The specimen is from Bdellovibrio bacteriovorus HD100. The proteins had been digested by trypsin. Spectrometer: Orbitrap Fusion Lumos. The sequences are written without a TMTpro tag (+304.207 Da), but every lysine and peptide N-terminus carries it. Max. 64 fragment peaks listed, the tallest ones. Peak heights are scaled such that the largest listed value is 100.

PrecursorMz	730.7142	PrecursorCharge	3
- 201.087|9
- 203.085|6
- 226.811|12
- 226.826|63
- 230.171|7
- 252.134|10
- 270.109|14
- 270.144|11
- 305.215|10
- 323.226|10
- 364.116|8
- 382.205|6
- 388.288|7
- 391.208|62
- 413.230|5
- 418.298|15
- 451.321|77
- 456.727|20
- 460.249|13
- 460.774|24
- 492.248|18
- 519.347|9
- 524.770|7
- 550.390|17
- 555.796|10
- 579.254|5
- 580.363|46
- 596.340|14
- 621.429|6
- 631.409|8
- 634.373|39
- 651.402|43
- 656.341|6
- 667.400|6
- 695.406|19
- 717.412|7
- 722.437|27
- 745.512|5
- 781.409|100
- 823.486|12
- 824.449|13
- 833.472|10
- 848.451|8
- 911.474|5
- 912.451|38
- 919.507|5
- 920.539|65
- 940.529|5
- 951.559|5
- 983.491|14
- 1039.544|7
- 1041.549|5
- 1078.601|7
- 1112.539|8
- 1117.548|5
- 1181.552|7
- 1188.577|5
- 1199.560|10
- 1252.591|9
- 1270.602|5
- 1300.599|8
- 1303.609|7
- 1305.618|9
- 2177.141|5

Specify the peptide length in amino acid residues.
15 residues in total.

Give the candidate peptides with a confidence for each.
* ITDM[+15.9949]MAESAPTAAEK 99%

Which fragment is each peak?
y1 451.321; y2 580.363; y3 651.402; y4 722.437; y5 823.486; y6 920.539; y6(2+) 460.774; y8 1078.601; b1 418.298; b2 519.347; b3 634.373; b4 781.409; b5 912.451; b6 983.491; b7 1112.539; b8 1199.560; b9 1270.602; b4-CH4SO 717.412; b5-CH4SO 848.451; b8-H2O 1181.552; b9-H2O 1252.591; int(AE) 201.087; int(MA) 203.085; int(APT-H2O) 252.134; int(APT) 270.144; int(TDM[+15.9949]) 364.116; cleaved tag 305.215

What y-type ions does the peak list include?
y1, y2, y3, y4, y5, y6 and y8.

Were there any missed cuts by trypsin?
No.

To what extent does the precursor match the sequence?
By calculation the m/z is 730.7141, which means an error of +0.1 ppm.